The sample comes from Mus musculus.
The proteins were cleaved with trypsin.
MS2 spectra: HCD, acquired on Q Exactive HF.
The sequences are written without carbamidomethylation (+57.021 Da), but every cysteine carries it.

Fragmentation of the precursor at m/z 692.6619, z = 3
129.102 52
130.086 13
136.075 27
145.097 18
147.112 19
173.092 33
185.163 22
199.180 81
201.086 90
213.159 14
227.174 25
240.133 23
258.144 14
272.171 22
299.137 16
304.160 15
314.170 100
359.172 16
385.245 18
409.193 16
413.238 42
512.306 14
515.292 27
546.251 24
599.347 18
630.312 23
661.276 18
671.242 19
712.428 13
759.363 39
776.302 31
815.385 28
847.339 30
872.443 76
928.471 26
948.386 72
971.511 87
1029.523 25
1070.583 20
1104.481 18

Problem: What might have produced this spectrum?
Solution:
- IIEKDIMEGVTADDHMMK, almost certain

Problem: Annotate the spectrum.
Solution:
| m/z | ion |
|---|---|
| 129.10 | y1-H2O |
| 130.09 | y1-NH3 |
| 147.11 | y1 |
| 199.18 | a2 |
| 227.17 | b2 |
| 240.13 | int GVT-H2O |
| 258.14 | int GVT |
| 409.19 | y3 |
| 546.25 | y4 |
| 661.28 | y5 |
| 712.43 | b6 |
| 776.30 | y6 |
| 847.34 | y7 |
| 948.39 | y8 |
| 1029.52 | b9 |
| 1104.48 | y10 |
Further peaks fit a co-eluting peptide: AELVVIEDAATPR, 2+, precursor 692.37. Ions: b2 201.09, y2 272.17, b3 314.17, b4 413.24, b5 512.31, y5 515.29, y7 759.36, y8 872.44, y9 971.51, y10 1070.58